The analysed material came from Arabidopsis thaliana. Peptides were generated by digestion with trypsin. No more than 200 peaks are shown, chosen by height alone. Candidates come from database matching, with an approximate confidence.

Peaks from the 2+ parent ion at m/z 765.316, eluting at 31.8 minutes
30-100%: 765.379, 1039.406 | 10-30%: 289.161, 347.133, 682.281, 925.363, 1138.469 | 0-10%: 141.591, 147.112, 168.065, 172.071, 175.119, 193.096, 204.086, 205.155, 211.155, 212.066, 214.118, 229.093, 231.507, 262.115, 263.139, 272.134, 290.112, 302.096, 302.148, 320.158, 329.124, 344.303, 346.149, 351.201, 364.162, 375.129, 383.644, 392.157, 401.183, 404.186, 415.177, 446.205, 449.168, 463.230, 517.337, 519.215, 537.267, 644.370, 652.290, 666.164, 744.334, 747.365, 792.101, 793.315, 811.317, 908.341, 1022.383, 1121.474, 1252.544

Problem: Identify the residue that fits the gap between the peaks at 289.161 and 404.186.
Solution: A residue mass of 115.027, that of aspartate (D), matches the observed gap of 115.025.

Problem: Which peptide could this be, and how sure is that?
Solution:
#1 GNGYVNNEYDDGGR	secure

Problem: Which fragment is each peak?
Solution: b2 (172.071); y1 (175.119); b3-NH3 (212.066); internal VN (214.118); b3 (229.093); internal YV (263.139); y3-NH3 (272.134); y3 (289.161); internal GYV (320.158); a4 (364.162); b4-NH3 (375.129); b4 (392.157); y4 (404.186); y5 (519.215); y6 (682.281); y7-H2O (793.315); y7 (811.317); y8-NH3 (908.341); y8 (925.363); y9-NH3 (1022.383); y9 (1039.406); y10 (1138.469)

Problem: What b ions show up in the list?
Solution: b2, b3 and b4.

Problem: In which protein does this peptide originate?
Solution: (thale cress) hypothetical protein (AT9943_LOCUS1748, A0A7G2DUN1), residues 137 to 150; the same sequence is also encoded elsewhere (other genes: 6).

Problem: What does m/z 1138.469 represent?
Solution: m/z 1138.469, ion y10, the last 10 residues (VNNEYDDGGR), charge 1+.